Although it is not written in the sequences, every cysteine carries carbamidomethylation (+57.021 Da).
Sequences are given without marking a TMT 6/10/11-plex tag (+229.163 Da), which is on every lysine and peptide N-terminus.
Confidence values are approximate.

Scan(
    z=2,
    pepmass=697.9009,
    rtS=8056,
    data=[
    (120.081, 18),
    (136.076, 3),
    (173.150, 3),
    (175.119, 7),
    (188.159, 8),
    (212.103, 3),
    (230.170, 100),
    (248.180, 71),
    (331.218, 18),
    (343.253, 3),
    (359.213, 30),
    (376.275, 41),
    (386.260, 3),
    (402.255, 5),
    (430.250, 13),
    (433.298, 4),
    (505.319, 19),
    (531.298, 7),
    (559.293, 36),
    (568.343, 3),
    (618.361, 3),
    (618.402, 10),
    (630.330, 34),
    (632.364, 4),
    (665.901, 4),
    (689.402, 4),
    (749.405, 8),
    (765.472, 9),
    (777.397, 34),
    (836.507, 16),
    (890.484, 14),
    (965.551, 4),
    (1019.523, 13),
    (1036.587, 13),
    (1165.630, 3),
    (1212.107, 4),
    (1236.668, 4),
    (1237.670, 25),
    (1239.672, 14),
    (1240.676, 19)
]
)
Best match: EAEAFLEK (prob. 99%)
Intensity explained: 70%
Cleavages seen: 7 of 7
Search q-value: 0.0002
Protein match: Matrix metalloproteinase-28 (MMP28, Q9H239)
Position in protein: 35-42
What each peak is: cleaved tag at 230.170, y1 at 376.275, b3 at 559.293, b5 at 777.397, b4 at 630.330, b1 at 359.213, y2 at 505.319, a1 at 331.218, Imm-F at 120.081, y5 at 836.507, b6 at 890.484, b7 at 1019.523, b2 at 430.250, y7 at 1036.587, y3 at 618.402, y4 at 765.472, a5 at 749.405, a3 at 531.298, a2 at 402.255, y6 at 965.551

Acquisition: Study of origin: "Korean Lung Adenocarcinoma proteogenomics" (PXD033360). Source organism: Homo sapiens. Conditions of this sample: material: lung tissue; clinical group: never-smoker lung adenocarcinoma without EGFR or ALK alteration; extract: tryptic peptides, high-pH reversed-phase fraction, global proteome; fraction: 3. Enzyme: trypsin. Recorded with HCD fragmentation (instrument: Q Exactive).